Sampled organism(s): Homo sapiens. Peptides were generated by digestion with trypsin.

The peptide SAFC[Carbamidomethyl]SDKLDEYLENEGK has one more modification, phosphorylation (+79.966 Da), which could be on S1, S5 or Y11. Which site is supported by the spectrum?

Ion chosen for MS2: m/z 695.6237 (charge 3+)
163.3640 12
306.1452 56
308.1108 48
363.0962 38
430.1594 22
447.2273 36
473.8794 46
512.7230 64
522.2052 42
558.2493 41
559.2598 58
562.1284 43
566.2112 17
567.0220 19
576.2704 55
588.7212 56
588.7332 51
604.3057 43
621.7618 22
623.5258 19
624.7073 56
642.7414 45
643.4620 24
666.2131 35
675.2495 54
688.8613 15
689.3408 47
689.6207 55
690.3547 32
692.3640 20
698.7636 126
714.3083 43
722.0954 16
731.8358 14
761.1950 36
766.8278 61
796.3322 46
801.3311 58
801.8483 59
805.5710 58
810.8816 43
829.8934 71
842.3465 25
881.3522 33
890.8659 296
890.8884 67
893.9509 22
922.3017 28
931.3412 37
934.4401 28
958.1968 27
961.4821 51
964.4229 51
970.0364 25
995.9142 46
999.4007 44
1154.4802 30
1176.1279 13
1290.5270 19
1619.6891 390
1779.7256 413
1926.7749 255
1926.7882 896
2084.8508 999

A modification at Y11 accounts for b9(2+) at 512.7230, y9(2+) at 588.7212 and y12(2+) at 766.8278, whereas one at S5 does not. Ion evidence (y13 at 1619.6891, y14 at 1779.7256 and y15 at 1926.7882) fits Y11, not S1. It is on Y11, making the peptide SAFC[Carbamidomethyl]SDKLDEY[Phospho]LENEGK.

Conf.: 99%
Annotation:
ion	m/z
b3	306.1452
internal-C[Carbamidomethyl]SD	363.0962
internal-ENEG	430.1594
y4	447.2273
b9(2+)	512.7230
y8-18(2+)	522.2052
y5-18	558.2493
y5	576.2704
y9(2+)	588.7212
y6	689.3408
precursor-18(3+)	689.6207
b11(2+)	698.7636
y12(2+)	766.8278
b7	796.3322
y13-18(2+)	801.3311
y14-18(2+)	881.3522
y16(2+)	999.4007
y13	1619.6891
y14	1779.7256
y15	1926.7882
precursor	2084.8508